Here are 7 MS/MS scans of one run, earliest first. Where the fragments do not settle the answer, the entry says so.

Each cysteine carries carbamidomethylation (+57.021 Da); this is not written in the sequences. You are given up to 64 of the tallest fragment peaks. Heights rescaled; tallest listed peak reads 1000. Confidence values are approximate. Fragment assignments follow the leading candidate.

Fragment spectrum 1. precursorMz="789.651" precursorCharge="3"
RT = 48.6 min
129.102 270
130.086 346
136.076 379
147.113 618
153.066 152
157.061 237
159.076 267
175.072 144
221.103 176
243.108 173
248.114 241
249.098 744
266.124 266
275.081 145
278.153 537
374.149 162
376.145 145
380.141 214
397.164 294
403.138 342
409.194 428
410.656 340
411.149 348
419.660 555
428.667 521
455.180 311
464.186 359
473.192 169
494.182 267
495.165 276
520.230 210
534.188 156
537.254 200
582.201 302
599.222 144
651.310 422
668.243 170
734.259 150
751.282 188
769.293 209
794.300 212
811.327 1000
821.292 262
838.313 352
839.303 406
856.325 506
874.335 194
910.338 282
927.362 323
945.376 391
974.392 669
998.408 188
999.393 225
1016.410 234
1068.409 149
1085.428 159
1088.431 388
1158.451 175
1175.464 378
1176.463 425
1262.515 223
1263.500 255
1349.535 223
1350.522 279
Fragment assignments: none
Matches: no peptide assigned

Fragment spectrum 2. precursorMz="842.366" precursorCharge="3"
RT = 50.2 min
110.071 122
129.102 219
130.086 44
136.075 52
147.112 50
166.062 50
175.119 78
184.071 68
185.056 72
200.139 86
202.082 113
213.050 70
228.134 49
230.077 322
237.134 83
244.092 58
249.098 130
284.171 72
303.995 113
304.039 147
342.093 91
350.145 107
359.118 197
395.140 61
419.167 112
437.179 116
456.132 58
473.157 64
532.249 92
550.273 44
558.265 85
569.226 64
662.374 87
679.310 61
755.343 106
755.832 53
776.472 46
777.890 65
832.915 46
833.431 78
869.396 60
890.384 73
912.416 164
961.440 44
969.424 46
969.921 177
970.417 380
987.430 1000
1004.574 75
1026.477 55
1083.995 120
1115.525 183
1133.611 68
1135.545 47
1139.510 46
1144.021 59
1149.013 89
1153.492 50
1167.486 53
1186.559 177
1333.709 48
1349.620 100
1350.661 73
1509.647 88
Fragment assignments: none
Matches: unidentified

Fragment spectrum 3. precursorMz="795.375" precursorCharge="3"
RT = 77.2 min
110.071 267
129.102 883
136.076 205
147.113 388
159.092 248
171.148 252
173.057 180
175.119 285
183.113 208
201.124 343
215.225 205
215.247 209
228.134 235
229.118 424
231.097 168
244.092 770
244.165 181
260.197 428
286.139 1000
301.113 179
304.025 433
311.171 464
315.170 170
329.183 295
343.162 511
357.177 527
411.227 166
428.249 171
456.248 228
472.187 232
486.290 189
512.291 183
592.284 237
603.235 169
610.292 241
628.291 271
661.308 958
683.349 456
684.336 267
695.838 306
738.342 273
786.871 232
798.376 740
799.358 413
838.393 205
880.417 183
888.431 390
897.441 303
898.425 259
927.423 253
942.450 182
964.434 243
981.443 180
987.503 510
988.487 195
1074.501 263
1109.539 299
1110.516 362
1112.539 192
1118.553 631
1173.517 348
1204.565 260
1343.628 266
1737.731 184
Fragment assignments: none
Matches: no reliable match

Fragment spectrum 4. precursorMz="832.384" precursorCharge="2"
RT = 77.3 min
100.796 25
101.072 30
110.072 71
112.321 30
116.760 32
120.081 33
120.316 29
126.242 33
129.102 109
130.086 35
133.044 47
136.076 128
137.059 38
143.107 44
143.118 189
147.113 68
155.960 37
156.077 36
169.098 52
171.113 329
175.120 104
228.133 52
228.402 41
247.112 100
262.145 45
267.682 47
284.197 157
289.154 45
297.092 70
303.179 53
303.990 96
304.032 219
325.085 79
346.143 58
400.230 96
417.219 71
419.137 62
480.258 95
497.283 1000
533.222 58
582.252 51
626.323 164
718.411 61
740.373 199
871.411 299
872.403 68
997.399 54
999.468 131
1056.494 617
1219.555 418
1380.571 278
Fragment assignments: none
Matches: no reliable match

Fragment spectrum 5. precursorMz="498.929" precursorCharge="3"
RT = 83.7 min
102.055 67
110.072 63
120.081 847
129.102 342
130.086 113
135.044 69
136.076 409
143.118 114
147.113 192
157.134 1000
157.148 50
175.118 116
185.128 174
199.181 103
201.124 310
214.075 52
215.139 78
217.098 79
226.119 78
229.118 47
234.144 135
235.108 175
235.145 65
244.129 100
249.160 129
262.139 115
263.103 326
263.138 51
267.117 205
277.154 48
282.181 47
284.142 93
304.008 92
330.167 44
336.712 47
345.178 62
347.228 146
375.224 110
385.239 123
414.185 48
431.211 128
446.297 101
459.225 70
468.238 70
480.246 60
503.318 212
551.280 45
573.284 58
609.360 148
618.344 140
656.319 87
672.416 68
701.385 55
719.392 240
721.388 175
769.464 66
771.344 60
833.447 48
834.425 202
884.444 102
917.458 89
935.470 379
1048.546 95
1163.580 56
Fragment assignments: none
Matches: unknown

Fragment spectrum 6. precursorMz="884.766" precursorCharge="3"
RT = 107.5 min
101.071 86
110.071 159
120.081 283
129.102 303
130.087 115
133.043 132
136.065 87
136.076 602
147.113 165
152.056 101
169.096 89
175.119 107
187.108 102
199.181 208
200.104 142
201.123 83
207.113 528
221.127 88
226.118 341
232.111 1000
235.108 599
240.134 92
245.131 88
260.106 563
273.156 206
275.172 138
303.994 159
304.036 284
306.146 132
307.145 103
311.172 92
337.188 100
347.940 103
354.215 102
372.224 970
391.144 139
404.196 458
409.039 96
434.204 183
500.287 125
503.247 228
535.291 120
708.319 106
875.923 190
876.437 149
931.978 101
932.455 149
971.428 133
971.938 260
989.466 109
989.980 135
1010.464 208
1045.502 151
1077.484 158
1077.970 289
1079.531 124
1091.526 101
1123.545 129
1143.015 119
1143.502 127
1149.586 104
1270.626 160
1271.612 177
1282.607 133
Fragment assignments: none
Matches: unassigned

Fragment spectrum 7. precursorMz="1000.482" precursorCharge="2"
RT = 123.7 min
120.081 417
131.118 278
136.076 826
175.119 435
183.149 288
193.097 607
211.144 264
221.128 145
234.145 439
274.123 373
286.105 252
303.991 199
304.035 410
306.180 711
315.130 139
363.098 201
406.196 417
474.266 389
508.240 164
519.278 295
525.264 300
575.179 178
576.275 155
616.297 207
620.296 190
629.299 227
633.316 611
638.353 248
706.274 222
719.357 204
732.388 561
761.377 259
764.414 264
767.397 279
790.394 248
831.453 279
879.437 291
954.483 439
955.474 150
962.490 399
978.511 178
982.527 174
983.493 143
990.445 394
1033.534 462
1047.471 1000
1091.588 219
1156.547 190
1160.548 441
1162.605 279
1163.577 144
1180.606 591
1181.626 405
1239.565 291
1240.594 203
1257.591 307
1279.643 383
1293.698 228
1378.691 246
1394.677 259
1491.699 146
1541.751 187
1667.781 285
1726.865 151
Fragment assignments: none
Matches: unknown

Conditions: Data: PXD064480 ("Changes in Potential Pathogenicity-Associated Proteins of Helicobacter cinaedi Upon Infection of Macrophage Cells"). Species: Helicobacter cinaedi CCUG 18818 = ATCC BAA-847. Proteome of Helicobacter cinaedi strain BAA-847 was profiled under standard culture conditions and after 24 h infection of M1-type macrophages derived from donor blood, to find proteins linked to pathogenicity and foam cell formation. Sample conditions: strain: ATCC BAA-847. Proteins were proteolysed with trypsin. Data acquired on Q Exactive HF.